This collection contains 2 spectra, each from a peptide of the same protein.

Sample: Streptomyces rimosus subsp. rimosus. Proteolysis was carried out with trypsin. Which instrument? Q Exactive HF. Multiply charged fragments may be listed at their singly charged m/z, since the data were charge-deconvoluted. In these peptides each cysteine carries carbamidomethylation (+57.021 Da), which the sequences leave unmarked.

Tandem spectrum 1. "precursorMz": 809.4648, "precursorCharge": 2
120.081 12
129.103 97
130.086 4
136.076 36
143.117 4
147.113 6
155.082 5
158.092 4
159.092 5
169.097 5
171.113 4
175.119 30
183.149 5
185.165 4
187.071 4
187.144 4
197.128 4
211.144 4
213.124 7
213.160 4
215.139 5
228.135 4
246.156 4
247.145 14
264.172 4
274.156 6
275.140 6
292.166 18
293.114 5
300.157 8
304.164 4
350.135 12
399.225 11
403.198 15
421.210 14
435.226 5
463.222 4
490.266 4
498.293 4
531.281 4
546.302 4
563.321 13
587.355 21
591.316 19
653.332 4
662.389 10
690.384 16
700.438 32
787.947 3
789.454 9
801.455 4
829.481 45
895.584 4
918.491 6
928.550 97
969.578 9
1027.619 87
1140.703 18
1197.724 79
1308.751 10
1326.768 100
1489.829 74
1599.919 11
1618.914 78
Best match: KYEGLVVEIGLLER - near certain, 99%
Labelled peaks:
| m/z | ion |
|---|---|
| 136.08 | immonium Y |
| 143.12 | internal GL-CO |
| 158.09 | y1-NH3+ |
| 171.11 | internal GL |
| 175.12 | y1+ |
| 185.17 | internal LV-CO |
| 187.07 | internal EG |
| 213.16 | internal LV |
| 264.17 | a2+ |
| 274.16 | b2-H2O+ |
| 275.14 | b2-NH3+ |
| 292.17 | b2+ |
| 293.11 | internal YE |
| 300.16 | internal EGL |
| 304.16 | y2+ |
| 350.14 | internal YEG |
| 399.23 | internal EGLV |
| 403.20 | b3-H2O+ |
| 421.21 | b3+ |
| 463.22 | internal YEGL |
| 563.32 | a5+ |
| 587.36 | y5+ |
| 591.32 | b5+ |
| 662.39 | a6+ |
| 690.38 | b6+ |
| 700.44 | y6+ |
| 789.45 | b7+ |
| 829.48 | y7+ |
| 918.49 | b8+ |
| 928.55 | y8+ |
| 1027.62 | y9+ |
| 1140.70 | y10+ |
| 1197.72 | y11+ |
| 1308.75 | y12-H2O+ |
| 1326.77 | y12+ |
| 1489.83 | y13+ |

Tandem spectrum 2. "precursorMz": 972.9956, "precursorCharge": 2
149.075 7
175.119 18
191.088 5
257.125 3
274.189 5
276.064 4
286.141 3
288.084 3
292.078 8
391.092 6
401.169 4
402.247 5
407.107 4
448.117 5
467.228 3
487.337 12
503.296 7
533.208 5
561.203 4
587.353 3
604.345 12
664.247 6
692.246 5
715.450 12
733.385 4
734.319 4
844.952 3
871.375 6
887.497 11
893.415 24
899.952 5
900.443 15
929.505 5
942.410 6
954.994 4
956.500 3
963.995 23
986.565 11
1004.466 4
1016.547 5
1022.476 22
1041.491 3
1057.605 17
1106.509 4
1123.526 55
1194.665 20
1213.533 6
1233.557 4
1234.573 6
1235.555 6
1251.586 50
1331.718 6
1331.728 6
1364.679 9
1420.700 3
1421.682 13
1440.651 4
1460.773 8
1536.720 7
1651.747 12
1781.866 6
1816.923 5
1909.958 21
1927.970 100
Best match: QQIDEHHAVGDLDALRK - near certain, 99%
Labelled peaks:
| m/z | ion |
|---|---|
| 257.13 | b2+ |
| 286.14 | internal GDL |
| 401.17 | internal GDLD |
| 467.23 | b4-H2O+ |
| 487.34 | y4+ |
| 715.45 | y6+ |
| 734.32 | b6-NH3+ |
| 844.95 | y15++ |
| 871.38 | b7-NH3+ |
| 887.50 | y8+ |
| 899.95 | b16++ |
| 900.44 | y16-NH3++ |
| 942.41 | b8-NH3+ |
| 964.00 | p-H2O++ |
| 986.57 | y9+ |
| 1041.49 | b9-NH3+ |
| 1057.61 | y10+ |
| 1194.67 | y11+ |
| 1213.53 | b11-NH3+ |
| 1331.72 | y12+ |
| 1440.65 | b13-H2O+ |
| 1460.77 | y13+ |
| 1781.87 | b16-NH3+ |
| 1816.92 | y16+ |

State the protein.
DUF349 domain-containing protein (SRIMR7_34255, A0ABY3ZBG8).

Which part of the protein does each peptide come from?
KYEGLVVEIGLLER (44-57), QQIDEHHAVGDLDALRK (78-94).

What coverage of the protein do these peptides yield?
31/409 residues (8%).